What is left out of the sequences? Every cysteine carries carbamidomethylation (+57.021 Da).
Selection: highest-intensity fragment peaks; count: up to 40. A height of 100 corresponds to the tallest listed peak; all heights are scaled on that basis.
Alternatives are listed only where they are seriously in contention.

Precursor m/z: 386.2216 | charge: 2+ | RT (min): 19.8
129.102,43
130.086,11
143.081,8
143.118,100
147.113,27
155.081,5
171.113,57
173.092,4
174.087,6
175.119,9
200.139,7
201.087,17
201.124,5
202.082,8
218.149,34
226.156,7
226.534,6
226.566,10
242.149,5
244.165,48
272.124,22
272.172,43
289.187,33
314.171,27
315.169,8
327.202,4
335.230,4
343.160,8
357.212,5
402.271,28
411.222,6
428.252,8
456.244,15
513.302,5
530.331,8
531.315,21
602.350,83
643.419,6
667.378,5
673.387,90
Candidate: unidentified
Measured neutral mass: 770.429 Da

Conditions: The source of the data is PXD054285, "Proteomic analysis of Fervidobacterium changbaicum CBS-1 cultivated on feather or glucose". The biological material was derived from Fervidobacterium changbaicum. Sample details: strain: CBS-1; genome: CP026721. Peptides were generated by digestion with trypsin. Measured on Orbitrap Exploris 480.